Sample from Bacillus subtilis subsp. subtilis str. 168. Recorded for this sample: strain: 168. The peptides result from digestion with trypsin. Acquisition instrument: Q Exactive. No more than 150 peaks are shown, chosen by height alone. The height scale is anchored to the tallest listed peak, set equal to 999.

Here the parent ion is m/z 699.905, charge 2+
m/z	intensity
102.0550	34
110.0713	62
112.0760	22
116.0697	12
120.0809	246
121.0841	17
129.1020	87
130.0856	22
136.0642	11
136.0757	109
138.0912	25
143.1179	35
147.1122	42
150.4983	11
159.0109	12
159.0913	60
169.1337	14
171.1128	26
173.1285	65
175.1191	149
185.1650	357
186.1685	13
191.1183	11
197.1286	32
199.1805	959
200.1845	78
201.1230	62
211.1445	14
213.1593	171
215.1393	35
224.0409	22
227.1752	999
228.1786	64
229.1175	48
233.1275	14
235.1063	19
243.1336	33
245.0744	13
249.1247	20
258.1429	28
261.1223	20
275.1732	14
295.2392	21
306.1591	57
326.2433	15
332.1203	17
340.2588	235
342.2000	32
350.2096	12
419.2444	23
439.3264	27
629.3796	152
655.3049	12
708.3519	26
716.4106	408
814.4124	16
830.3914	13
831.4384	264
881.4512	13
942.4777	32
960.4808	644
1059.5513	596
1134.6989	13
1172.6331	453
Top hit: LIIVEDSPLLMR
ID confidence: 99%
Calculated mass: 1397.7952 Da
Bond coverage: 9 of 11
Source protein: Chemotaxis protein CheV (cheV, P37599)
Taxon: Bacillus subtilis
Measured neutral mass: 1397.795 Da
Order taken from the database: P8-L9
Assignments: b2 (227.18), a2 (199.18), y8 (960.48), y9 (1059.55), y10 (1172.63), y6 (716.41), IV-CO internal (185.17), y7 (831.44), b3 (340.26), IV internal (213.16), y5 (629.38), y1 (175.12), a2 isotope (200.18), b2 isotope (228.18), VE-CO internal (201.12), y2 (306.16), VE internal (229.12), E immonium (102.06), IVE internal (342.20), y8-H2O (942.48), b4 (439.33), y3 (419.24), y7-NH3 (814.41), IIV internal (326.24), PL internal (211.14), IV-CO internal isotope (186.17), ED internal (245.07)